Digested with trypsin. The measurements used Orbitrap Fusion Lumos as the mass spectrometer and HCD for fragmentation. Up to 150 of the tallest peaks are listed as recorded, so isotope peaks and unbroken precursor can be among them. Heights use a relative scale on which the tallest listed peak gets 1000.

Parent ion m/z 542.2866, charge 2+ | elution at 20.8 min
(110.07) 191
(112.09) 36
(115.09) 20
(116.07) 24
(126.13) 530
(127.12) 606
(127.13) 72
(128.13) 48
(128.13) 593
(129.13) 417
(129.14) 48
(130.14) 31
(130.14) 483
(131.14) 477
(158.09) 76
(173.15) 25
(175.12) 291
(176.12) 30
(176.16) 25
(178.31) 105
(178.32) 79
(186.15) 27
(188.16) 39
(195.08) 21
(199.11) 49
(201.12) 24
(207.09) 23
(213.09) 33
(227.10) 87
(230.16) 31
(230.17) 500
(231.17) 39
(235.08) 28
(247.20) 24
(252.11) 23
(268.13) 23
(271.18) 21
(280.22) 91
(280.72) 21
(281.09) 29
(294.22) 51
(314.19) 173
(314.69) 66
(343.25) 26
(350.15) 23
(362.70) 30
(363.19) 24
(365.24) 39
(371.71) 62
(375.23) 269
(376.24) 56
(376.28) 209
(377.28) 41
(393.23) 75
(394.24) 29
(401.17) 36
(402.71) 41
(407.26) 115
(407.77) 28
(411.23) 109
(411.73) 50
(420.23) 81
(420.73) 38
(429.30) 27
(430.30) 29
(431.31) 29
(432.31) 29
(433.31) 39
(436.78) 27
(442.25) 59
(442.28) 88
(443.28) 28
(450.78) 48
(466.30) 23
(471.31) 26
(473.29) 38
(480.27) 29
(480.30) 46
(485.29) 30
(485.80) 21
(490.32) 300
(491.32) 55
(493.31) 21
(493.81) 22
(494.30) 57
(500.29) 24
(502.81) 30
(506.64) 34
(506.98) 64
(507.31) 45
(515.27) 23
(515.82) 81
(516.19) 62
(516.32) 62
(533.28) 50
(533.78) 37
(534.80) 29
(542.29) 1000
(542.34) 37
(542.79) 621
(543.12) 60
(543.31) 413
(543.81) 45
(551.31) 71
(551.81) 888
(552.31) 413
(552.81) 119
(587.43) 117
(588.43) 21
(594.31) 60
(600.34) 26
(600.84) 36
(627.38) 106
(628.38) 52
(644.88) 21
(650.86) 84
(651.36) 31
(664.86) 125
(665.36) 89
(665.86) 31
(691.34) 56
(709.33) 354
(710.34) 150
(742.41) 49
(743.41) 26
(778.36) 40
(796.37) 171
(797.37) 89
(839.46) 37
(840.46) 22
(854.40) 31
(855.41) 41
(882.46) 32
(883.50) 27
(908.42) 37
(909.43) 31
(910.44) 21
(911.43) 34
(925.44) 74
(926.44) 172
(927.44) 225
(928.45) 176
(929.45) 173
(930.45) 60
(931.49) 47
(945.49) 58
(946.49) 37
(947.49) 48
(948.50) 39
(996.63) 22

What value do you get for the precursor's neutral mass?
1082.559 Da; that is (m/z − 1.00728) times 2.

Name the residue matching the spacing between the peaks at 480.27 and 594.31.
Observed difference: 114.04. Matching residue: asparagine (N). Residue mass: 114.04.

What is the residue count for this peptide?
Peptide length = 7 residues.

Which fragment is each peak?
y1 +R = 175.12; y3 +SL = 375.23; y6 +SND = 691.34; b1 +[TMT6plex]-Y = 393.23; b2 +S = 480.27; b3 +N = 594.31; b4 +D = 709.33; b5 +S = 796.37; y1-NH3 = 158.09; y2-NH3 = 271.18; b5-H2O = 778.36; a1 = 365.24; prec-H2O++ = 533.28; prec++ = 542.29; R-NH3 immonium = 112.09; whole tag = 230.17; reporter ion = 126.13; reporter ion = 127.12; reporter ion = 127.13; reporter ion = 128.13; reporter ion = 128.13; reporter ion = 129.13; reporter ion = 129.14; reporter ion = 130.14; reporter ion = 130.14; reporter ion = 131.14; y1 isotope = 176.12; whole tag isotope = 231.17; y3 isotope = 376.24; b1 isotope = 394.24; prec-H2O++ isotope = 533.78; prec++ isotope = 542.79; b4 isotope = 710.34; b5 isotope = 797.37

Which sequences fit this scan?
* [TMT6plex]-YSNDSLR [high]

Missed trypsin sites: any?
No missed sites.

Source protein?
Polyribonucleotide nucleotidyltransferase 2, mitochondrial (PNP2, Q9S7G6), residues 616 to 622; it is shared, with other genes numbering 1.

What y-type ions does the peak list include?
y1, y3 and y6.